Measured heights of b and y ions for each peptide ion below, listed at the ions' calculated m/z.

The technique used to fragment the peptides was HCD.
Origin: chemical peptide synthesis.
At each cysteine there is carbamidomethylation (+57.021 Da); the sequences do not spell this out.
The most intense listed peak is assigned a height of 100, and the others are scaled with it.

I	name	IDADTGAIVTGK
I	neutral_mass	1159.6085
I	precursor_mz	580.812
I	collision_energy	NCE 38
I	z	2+
# Mass INTENSITY annotation
1 147.113 58 y1
2 204.134 47 y2
3 229.118 100 b2
4 305.182 79 y3
5 404.250 51 y4
6 517.334 21 y5
7 645.393 23 y7
8 746.441 27 y8
9 861.468 12 y9
10 932.505 30 y10
11 1047.532 29 y11

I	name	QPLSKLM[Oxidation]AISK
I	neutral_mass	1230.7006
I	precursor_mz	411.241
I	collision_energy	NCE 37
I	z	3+
# Mass INTENSITY annotation
1 147.113 100 y1
2 226.119 13 b2
3 234.145 90 y2
4 347.229 31 y3
5 403.744 12 y7++
6 418.266 30 y4
7 443.247 5 b8++
8 447.260 17 y8++
9 565.301 27 y5
10 678.385 28 y6
11 806.480 5 y7

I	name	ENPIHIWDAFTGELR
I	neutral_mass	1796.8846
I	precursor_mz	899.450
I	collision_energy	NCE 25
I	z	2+
# Mass INTENSITY annotation
1 175.119 3 y1
2 244.093 6 b2
3 288.203 5 y2
4 341.146 6 b3
5 454.230 6 b4
6 474.267 2 y4
7 575.315 3 y5
8 591.289 14 b5
9 672.838 19 y11++
10 704.373 17 b6
11 722.383 3 y6
12 755.852 1 b13++
13 777.907 49 y13++
14 793.420 13 y7
15 834.928 8 y14++
16 890.452 100 b7
17 908.447 9 y8
18 1005.479 5 b8
19 1076.516 1 b9
20 1094.526 39 y9
21 1207.611 23 y10
22 1223.584 1 b10
23 1324.632 1 b11
24 1344.670 23 y11
25 1457.754 2 y12
26 1510.696 2 b13
27 1554.806 2 y13
28 1623.780 1 b14

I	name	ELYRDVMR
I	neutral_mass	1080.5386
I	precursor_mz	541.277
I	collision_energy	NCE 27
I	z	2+
# Mass INTENSITY annotation
1 175.119 84 y1
2 243.134 10 b2
3 306.159 13 y2
4 405.228 92 y3
5 476.755 83 y7++
6 520.255 44 y4
7 562.298 7 b4
8 677.325 100 b5
9 776.394 19 b6
10 907.434 58 b7

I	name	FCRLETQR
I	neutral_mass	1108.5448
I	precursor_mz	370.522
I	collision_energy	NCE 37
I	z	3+
# Mass INTENSITY annotation
1 175.119 71 y1
2 232.607 7 b3++
3 289.149 1 b4++
4 303.178 18 y2
5 308.106 3 b2
6 401.730 17 y6++
7 404.225 55 y3
8 464.207 16 b3
9 481.745 100 y7++
10 533.268 36 y4
11 577.292 4 b4
12 646.352 49 y5
13 706.334 1 b5
14 807.382 3 b6

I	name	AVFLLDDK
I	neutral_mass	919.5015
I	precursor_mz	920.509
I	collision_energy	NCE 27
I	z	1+
# Mass INTENSITY annotation
1 147.113 5 y1
2 171.113 5 b2
3 262.140 22 y2
4 318.181 98 b3
5 377.167 49 y3
6 431.265 100 b4
7 490.251 72 y4
8 544.349 39 b5
9 603.335 56 y5
10 659.376 27 b6
11 750.403 78 y6
12 774.403 23 b7
13 849.472 5 y7

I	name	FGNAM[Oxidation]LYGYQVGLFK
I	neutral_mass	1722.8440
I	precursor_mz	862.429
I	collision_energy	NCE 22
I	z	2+
# Mass INTENSITY annotation
1 147.113 14 y1
2 205.097 4 b2
3 294.181 48 y2
4 319.140 32 b3
5 390.177 35 b4
6 407.265 10 y3
7 464.287 56 y4
8 537.213 35 b5
9 563.355 26 y5
10 650.297 44 b6
11 667.844 7 y11++
12 691.414 24 y6
13 703.363 8 y12++
14 760.384 12 y13++
15 788.895 7 y14++
16 813.360 37 b7
17 870.381 7 b8
18 911.499 100 y8
19 1033.445 8 b9
20 1074.562 78 y9
21 1161.503 7 b10
22 1187.646 42 y10
23 1260.572 13 b11
24 1317.593 4 b12
25 1334.681 27 y11
26 1405.718 9 y12
27 1430.677 11 b13
28 1576.783 1 y14
29 1577.746 4 b14

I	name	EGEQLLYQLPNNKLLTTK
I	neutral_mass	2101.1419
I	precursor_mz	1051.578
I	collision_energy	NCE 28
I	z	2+
# Mass INTENSITY annotation
1 147.113 4 y1
2 187.071 3 b2
3 248.160 10 y2
4 316.114 6 b3
5 349.208 21 y3
6 444.173 15 b4
7 462.292 13 y4
8 557.257 30 b5
9 571.351 1 y10++
10 575.376 8 y5
11 670.341 24 b6
12 703.471 4 y6
13 716.912 5 y12++
14 773.454 6 y13++
15 817.514 3 y7
16 820.936 1 b14++
17 829.996 5 y14++
18 833.404 12 b7
19 877.478 1 b15++
20 894.025 5 y15++
21 931.557 3 y8
22 958.546 2 y16++
23 961.463 14 b8
24 978.525 1 b17++
25 987.057 3 y17++
26 1028.610 100 y9
27 1074.547 15 b9
28 1141.694 36 y10
29 1269.753 25 y11
30 1432.816 42 y12
31 1545.900 19 y13
32 1640.864 3 b14
33 1658.984 3 y14
34 1753.948 3 b15
35 1787.043 1 y15
36 1854.996 1 b16

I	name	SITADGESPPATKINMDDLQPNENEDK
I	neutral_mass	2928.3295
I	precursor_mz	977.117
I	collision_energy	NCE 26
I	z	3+
# Mass INTENSITY annotation
1 147.113 5 y1
2 201.123 19 b2
3 302.171 19 b3
4 488.235 8 b5
5 505.225 9 y4
6 761.331 7 b8
7 845.364 75 y7
8 922.423 4 b18++
9 955.437 5 b10
10 973.422 6 y8
11 978.965 4 b19++
12 987.957 6 y17++
13 1036.484 9 y18++
14 1085.010 100 y19++
15 1086.506 10 y9
16 1128.526 37 y20++
17 1193.047 5 y21++
18 1201.533 7 y10
19 1221.558 17 y22++
20 1279.072 27 y23++
21 1314.590 12 y24++
22 1316.560 7 y11
23 1365.114 15 y25++
24 1447.601 5 y12
25 1674.728 7 y14

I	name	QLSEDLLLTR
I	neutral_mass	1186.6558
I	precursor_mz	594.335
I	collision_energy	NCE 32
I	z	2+
# Mass INTENSITY annotation
1 175.119 17 y1
2 242.150 12 b2
3 329.182 2 b3
4 389.251 33 y3
5 502.335 32 y4
6 615.419 35 y5
7 730.446 36 y6
8 859.488 17 y7
9 946.520 100 y8
10 1059.604 9 y9

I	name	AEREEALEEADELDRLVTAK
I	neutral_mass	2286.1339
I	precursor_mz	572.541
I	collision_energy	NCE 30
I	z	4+
# Mass INTENSITY annotation
1 147.113 34 y1
2 201.087 13 b2
3 218.150 18 y2
4 268.164 11 y7+++
5 319.198 27 y3
6 343.659 2 b6++
7 344.229 9 y6++
8 400.201 11 b7++
9 401.743 7 y7++
10 418.266 5 y4
11 458.285 16 y8++
12 464.722 12 b8++
13 486.231 5 b4
14 496.923 2 y13+++
15 522.806 39 y9++
16 529.243 12 b9++
17 564.762 3 b10++
18 580.320 58 y10++
19 615.273 19 b5
20 615.838 97 y11++
21 680.359 100 y12++
22 687.451 4 y6
23 714.350 4 b19+++
24 744.881 49 y13++
25 799.394 40 b7
26 802.478 4 y7
27 878.903 4 b15++
28 901.463 3 y16++
29 915.562 3 y8
30 928.437 29 b8
31 1057.480 6 b9

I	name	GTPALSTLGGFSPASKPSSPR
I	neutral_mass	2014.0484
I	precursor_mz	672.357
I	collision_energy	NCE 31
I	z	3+
# Mass INTENSITY annotation
1 159.076 16 b2
2 175.119 15 y1
3 256.129 12 b3
4 272.172 22 y2
5 327.166 18 b4
6 336.195 8 y6++
7 440.250 9 b5
8 446.236 8 y4
9 463.756 45 y9++
10 507.272 20 y10++
11 527.282 6 b6
12 543.289 70 y5
13 580.807 9 y11++
14 609.317 26 y12++
15 637.828 100 y13++
16 671.383 11 y6
17 694.370 49 y14++
18 744.894 51 y15++
19 758.416 13 y7
20 788.410 94 y16++
21 829.453 6 y8
22 844.952 60 y17++
23 880.471 30 y18++
24 926.505 49 y9
25 928.997 22 y19++
26 1013.537 15 y10
27 1160.606 6 y11
28 1217.627 7 y12
29 1274.649 12 y13